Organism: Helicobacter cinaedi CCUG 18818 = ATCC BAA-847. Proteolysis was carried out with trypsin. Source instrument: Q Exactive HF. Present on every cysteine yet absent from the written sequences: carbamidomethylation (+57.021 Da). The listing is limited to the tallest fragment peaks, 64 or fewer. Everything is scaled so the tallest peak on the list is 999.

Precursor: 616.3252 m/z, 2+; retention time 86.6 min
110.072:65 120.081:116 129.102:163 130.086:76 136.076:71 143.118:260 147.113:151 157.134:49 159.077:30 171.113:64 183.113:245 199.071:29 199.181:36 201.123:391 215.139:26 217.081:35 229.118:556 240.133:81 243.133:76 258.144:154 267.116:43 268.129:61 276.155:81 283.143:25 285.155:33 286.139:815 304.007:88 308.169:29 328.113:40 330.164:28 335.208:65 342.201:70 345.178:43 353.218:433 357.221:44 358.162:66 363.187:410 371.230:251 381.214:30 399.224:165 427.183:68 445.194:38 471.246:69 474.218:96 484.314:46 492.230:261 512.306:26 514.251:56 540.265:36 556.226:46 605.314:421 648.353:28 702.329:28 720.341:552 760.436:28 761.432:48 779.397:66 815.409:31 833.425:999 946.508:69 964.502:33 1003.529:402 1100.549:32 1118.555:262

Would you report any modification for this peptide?
Yes, the following: deamidation on N2.

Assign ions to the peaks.
147.113 = y1 | 276.155 = y2 | 363.187 = y3 | 492.230 = y4 | 605.314 = y5 | 720.341 = y6 | 833.425 = y7 | 946.508 = y8 | 1003.529 = y9 | 1118.555 = y10 | 229.118 = b2 | 286.139 = b3 | 399.224 = b4 | 512.306 = b5 | 129.102 = y1-H2O | 130.086 = y1-NH3 | 345.178 = y3-H2O | 474.218 = y4-H2O | 702.329 = y6-H2O | 815.409 = y7-H2O | 1100.549 = y10-H2O | 268.129 = b3-H2O | 381.214 = b4-H2O | 201.123 = a2 | 258.144 = a3 | 371.230 = a4 | 484.314 = a5 | 143.118 = internal GI-CO | 171.113 = internal GI | 199.071 = internal ES-H2O | 215.139 = internal IE-CO | 217.081 = internal ES | 243.133 = internal IE | 330.164 = internal IES | 342.201 = internal IID | 358.162 = internal DIE | 445.194 = internal DIES | 471.246 = internal IDIE

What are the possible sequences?
1) LN[Deamidated]GIIDIESEK - almost certain, 99%

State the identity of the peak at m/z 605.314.
The annotation at m/z 605.314 is y5, which stands for the last 5 residues (IESEK), charge 1+.